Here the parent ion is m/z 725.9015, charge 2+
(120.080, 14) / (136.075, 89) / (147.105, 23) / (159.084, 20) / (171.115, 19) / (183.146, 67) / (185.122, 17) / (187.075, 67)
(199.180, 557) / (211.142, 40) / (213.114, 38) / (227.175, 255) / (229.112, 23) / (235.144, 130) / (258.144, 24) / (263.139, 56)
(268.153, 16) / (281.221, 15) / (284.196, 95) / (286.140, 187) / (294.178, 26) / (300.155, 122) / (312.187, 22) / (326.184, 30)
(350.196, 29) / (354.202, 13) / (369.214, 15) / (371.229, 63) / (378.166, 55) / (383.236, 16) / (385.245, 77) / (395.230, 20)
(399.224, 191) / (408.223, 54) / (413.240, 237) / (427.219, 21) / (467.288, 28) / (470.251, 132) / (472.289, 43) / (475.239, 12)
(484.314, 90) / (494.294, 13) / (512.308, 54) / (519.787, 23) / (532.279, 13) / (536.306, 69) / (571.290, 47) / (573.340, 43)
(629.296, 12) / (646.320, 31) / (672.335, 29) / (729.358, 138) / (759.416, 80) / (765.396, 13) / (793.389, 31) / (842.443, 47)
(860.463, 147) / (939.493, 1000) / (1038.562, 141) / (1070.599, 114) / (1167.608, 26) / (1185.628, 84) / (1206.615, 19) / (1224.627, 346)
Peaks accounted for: 294.18 [y_2], 408.22 [y_3], 571.29 [y_4], 672.34 [y_5], 729.36 [y_6], 842.44 [y_7], 939.49 [y_8], 470.25 [y_8 2+], 1038.56 [y_9], 519.79 [y_9 2+], 1167.61 [y_10], 1224.63 [y_11], 227.18 [b_2], 284.20 [b_3], 413.24 [b_4], 512.31 [b_5], 1206.62 [y_11-H2O], 395.23 [b_4-H2O], 494.29 [b_5-H2O], 199.18 [a_2], 385.25 [a_4], 484.31 [a_5], 171.12 [internal IG], 286.14 [internal GQ[Deamidated]V], 300.16 [internal IGQ[Deamidated]], 369.21 [internal PIGT], 399.22 [internal IGQ[Deamidated]V], 532.28 [internal PIGTY], 646.32 [internal PIGTYN], 120.08 [Imm-F], 136.08 [Imm-Y]
Hits: {"LIGQ[Deamidated]VPIGTYNFK": "firm"}
Molecular formula: C69H107N15O19
Share of listed intensity explained: 74%
Bond coverage: 10 of 12
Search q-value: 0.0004
Source protein: SCP domain-containing protein (HPBE_LOCUS4593, A0A183FE39)
Organism: Heligmosomoides polygyrus
Residues whose order the peaks leave open: F12-K13

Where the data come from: Sample origin: Heligmosomoides polygyrus bakeri. Sample details: material: excretory-secretory products; time: L4 stage (6 days post infection). The proteins were cleaved with trypsin. Data acquired on LTQ Orbitrap Elite.